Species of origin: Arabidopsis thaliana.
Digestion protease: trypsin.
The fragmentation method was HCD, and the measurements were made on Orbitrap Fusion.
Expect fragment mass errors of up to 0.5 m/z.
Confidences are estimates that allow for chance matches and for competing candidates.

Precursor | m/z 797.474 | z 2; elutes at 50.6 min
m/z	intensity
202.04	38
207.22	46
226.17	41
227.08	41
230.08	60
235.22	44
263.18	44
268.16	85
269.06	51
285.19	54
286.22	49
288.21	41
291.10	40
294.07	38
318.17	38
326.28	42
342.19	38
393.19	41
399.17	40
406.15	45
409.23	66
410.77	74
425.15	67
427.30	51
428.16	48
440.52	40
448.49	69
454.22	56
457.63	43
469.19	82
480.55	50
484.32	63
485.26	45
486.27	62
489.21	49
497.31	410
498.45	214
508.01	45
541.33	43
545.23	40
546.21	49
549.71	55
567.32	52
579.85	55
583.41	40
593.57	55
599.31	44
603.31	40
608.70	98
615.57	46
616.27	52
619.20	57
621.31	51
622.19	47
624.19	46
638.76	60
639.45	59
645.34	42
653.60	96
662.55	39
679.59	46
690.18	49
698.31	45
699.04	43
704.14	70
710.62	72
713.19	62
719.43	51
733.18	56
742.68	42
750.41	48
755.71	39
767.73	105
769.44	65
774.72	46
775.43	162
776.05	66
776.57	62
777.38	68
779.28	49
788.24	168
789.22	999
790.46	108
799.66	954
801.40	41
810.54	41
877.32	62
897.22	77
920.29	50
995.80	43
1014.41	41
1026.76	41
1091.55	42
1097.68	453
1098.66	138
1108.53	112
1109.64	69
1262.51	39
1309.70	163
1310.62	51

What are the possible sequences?
RKPDALTNVLPTLR (prob. 0.99)

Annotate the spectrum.
b2-NH3 268.16, b2 285.19, y2 288.21, a4 or y4-NH3 469.19, y4 486.27, b4 497.31, y5 599.31, a6 or b12++ 653.60, y6 698.31, precursor-H2O++ 788.24, y9 1026.76, b10-NH3 1091.55, y10 1097.68, y10 isotope 1098.66, b10 1108.53, b10 isotope 1109.64, y12 1309.70, y12 isotope 1310.62

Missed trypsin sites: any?
Count: 1. Location: after R1.

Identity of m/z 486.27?
That's y4 at m/z 486.27, in other words the last 4 residues (PTLR), charge 1+.